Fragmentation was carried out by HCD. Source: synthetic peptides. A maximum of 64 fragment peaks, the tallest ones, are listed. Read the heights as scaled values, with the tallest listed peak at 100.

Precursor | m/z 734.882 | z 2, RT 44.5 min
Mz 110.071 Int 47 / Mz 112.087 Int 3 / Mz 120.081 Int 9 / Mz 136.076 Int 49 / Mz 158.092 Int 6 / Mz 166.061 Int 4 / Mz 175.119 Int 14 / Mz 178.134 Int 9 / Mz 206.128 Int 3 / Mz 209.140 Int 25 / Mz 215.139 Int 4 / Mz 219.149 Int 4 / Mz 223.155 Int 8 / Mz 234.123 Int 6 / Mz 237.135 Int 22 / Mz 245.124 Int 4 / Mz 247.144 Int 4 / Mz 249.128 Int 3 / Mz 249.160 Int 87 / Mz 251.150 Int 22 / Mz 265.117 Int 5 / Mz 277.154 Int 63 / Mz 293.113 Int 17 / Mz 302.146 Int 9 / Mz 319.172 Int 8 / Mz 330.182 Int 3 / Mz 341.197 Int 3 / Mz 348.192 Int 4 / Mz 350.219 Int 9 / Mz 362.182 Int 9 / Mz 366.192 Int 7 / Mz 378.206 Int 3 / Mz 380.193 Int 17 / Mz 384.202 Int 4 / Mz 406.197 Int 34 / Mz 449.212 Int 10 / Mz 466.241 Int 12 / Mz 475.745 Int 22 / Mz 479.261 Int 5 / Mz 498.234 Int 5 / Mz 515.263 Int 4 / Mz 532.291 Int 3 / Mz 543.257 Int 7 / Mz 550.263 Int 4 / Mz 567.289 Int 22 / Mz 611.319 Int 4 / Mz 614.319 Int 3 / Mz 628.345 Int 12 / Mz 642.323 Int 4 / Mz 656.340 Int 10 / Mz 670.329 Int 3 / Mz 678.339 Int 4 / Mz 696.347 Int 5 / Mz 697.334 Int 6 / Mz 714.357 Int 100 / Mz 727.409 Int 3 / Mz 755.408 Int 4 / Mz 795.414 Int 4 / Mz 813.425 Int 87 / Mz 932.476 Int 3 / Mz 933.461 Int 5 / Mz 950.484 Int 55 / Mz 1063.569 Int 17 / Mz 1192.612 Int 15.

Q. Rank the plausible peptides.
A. LYELHVFTFGSR
Conf.: near certain, 99%

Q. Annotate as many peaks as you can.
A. 714.357 (y6) | 813.425 (y7) | 249.160 (a2) | 277.154 (b2) | 950.484 (y8) | 136.076 (imm Y) | 110.071 (imm H) | 406.197 (b3) | 209.140 (internal HV-CO) | 251.150 (internal LH) | 237.135 (internal HV) | 475.745 (y8^2+) | 567.289 (y5) | 1063.569 (y9) | 380.193 (internal ELH) | 293.113 (internal YE) | 1192.612 (y10) | 175.119 (y1) | 628.345 (a5) | 466.241 (y4) | 449.212 (y4-NH3) | 656.340 (b5) | 350.219 (internal LHV) | 120.081 (imm F) | 302.146 (y3-NH3) | 362.182 (internal ELH-H2O) | 319.172 (y3) | 223.155 (internal LH-CO) | 543.257 (internal YELH) | 158.092 (y1-NH3) | 697.334 (y6-NH3) | 265.117 (internal YE-CO) | 696.347 (y6-H2O) | 933.461 (y8-NH3) | 479.261 (internal ELHV) | 550.263 (y5-NH3) | 678.339 (y11^2+) | 348.192 (internal VFT) | 219.149 (internal VF-CO) | 795.414 (y7-H2O) | 247.144 (internal VF) | 384.202 (internal HVF) | 245.124 (y2-NH3) | 755.408 (b6) | 378.206 (b6^2+) | 532.291 (y9^2+) | 330.182 (internal VFT-H2O) | 112.087 (imm R-NH3) | 727.409 (a6) | 932.476 (y8-H2O)

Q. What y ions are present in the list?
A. y1, y3, y4, y5, y6, y7, y8, y9, y10 and y11.

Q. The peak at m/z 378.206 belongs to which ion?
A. You are looking at b6^2+ at m/z 378.206, which corresponds to the first 6 residues (LYELHV), charge 2+.